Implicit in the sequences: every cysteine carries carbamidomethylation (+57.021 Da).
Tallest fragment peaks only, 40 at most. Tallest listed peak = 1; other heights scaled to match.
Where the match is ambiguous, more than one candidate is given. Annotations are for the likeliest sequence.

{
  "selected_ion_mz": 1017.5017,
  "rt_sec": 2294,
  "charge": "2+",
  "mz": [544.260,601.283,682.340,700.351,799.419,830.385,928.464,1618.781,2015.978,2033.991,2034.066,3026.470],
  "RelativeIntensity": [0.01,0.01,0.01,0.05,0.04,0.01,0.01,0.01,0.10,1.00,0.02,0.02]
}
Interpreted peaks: 830.385 (b7), 1618.781 (y15), 2033.991 (p)
Candidate peptides:
  ETGKPMWEALTEADSVAAK, 60%
Observed mass: 2032.989 Da

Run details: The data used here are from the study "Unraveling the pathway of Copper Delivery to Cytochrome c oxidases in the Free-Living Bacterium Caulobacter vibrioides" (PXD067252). Species: Caulobacter vibrioides NA1000. Recorded for this sample: strain: NA1000; material: whole cells. Cleavage enzyme: trypsin. Mass spectrometer: timsTOF Pro.